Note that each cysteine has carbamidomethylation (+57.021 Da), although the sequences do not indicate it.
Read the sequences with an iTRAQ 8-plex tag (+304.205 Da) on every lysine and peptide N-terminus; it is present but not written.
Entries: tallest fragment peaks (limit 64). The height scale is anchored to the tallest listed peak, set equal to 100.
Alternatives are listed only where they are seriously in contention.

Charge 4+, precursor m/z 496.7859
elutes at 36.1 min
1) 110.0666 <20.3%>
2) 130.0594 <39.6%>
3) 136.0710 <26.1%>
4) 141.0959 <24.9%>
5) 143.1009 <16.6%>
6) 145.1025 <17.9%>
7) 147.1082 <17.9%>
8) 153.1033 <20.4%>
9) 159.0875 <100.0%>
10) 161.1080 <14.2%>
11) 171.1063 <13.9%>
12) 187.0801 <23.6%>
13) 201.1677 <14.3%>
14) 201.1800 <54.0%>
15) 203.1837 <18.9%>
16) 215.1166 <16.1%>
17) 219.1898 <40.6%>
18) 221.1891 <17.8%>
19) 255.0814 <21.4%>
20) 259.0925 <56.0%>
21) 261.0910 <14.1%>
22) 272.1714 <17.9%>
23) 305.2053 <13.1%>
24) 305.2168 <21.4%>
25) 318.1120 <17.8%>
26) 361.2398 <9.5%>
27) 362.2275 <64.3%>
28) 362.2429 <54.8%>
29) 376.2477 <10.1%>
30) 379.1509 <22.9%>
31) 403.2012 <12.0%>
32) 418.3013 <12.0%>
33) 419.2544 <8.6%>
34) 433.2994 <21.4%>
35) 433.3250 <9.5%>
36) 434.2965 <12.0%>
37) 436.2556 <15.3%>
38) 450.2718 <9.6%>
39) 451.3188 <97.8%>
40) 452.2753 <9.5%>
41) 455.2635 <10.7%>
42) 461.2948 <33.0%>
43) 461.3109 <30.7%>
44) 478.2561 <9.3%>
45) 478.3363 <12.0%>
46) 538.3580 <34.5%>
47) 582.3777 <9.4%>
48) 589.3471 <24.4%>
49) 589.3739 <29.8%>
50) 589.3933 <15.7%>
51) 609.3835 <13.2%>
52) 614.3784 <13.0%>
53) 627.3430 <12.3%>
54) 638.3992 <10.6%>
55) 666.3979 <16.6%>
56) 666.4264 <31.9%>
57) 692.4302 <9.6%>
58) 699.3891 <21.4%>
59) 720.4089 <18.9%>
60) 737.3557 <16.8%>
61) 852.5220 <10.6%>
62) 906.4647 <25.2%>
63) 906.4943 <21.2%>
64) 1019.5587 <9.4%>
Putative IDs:
1. GVQMEGLLWGASK [99%]
Molecular formula: C75[13C]14H146N22[15N]2O24S
Theoretical neutral mass: 1983.1073 Da
Explained intensity: 25%
Bonds covered: 9 of 12
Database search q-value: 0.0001
Observed mass: 1983.114 Da
Order not shown by the fragments: Q3-M4, E5-G6, L8-W9
Peak labels:
y1	451.32
b1	362.23
y2	538.36
b2	461.29
b6	906.46
a2	433.30
b4	720.41
int. MEG	318.11
y4	666.40
y3	609.38
y1-17	434.30
b7	1019.56

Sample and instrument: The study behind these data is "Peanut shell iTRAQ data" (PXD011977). The sample comes from Arachis hypogaea. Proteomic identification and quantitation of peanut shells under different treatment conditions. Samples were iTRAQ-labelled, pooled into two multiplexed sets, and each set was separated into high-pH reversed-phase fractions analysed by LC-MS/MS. Recorded for this sample: run type: fraction series; material: shell; extract: high-pH reversed-phase peptide fraction; itraq channels: mixed treatment conditions. Enzyme used for proteolysis: trypsin. The instrument in this experiment was TripleTOF 5600.